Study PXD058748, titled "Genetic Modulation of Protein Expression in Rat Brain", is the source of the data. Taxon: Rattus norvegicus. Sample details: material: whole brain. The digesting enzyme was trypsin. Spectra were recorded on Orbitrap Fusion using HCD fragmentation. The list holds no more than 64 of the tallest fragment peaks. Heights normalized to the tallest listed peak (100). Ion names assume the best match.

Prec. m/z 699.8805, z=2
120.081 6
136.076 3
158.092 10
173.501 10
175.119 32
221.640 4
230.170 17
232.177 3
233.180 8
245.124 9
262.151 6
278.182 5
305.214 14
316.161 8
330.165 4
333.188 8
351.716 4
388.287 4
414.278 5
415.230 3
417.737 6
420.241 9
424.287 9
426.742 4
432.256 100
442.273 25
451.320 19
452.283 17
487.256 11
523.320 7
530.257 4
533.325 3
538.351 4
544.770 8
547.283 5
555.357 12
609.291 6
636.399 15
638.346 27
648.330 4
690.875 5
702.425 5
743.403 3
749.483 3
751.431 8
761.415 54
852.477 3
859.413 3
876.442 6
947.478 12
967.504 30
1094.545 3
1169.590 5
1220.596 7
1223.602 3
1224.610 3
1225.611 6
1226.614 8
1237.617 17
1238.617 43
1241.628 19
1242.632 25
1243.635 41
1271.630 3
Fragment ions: 175.119 -> y1 +R, 262.151 -> y2 +S, 333.188 -> y3 +A, 432.256 -> y4 +V, 547.283 -> y5 +D, 648.330 -> y6 +T, 761.415 -> y7 +L, 876.442 -> y8 +D, 947.478 -> y9 +A, 452.283 -> b1 +(+304.21)-F, 523.320 -> b2 +A, 638.346 -> b3 +D, 751.431 -> b4 +L, 852.477 -> b5 +T, 967.504 -> b6 +D, 158.092 -> y1-NH3, 245.124 -> y2-NH3, 316.161 -> y3-NH3, 415.230 -> y4-NH3, 530.257 -> y5-NH3, 743.403 -> y7-H2O, 859.413 -> y8-NH3, 424.287 -> a1, 690.875 -> prec-H2O++, 330.165 -> int(DLT), 120.081 -> immonium F, 305.214 -> intact tag
Candidates, best first:
1. (+304.21)-FADLTDVASR	confident
Precursor mass error: -0.8 ppm
Bond coverage: 9 of 9
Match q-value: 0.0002
Protein's organism: Rattus norvegicus
Measured neutral mass: 1397.746 Da
Order not fixed by the main ion series: none